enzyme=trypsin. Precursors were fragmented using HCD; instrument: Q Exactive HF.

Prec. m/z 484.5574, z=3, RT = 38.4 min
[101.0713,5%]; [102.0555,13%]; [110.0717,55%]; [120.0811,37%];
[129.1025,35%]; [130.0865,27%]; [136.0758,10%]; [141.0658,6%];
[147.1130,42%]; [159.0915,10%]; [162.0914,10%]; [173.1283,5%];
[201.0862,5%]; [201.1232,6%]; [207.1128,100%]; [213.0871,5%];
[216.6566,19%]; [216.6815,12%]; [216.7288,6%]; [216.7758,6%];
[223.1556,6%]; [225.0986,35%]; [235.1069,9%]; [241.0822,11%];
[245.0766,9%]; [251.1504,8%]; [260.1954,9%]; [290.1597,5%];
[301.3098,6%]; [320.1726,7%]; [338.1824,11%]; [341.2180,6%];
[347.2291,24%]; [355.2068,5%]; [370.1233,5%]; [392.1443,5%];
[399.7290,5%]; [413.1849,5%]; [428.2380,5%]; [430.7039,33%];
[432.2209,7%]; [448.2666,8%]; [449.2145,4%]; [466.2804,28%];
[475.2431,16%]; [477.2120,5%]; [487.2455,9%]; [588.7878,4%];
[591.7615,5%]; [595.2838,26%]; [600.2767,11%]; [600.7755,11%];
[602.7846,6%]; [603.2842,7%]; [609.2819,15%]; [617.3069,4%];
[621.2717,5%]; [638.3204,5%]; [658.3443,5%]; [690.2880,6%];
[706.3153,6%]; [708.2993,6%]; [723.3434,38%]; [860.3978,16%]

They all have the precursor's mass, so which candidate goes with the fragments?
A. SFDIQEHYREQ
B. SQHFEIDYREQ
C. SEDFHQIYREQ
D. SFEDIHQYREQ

The answer is D, SFEDIHQYREQ.

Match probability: 99%
Peaks accounted for: 101.0713 imm Q, 102.0555 imm E, 110.0717 imm H, 120.0811 imm F, 136.0758 imm Y, 207.1128 a2, 223.1556 int(IH-CO), 235.1069 b2, 245.0766 int(ED), 251.1504 int(IH), 320.1726 int(YR), 392.1443 int(FED), 430.7039 y6^2+, 432.2209 y3, 449.2145 int(YRE), 487.2455 y7^2+, 595.2838 y4, 600.2767 y9-H2O^2+, 600.7755 y9-NH3^2+, 609.2819 y9^2+, 706.3153 y5-NH3, 723.3434 y5, 860.3978 y6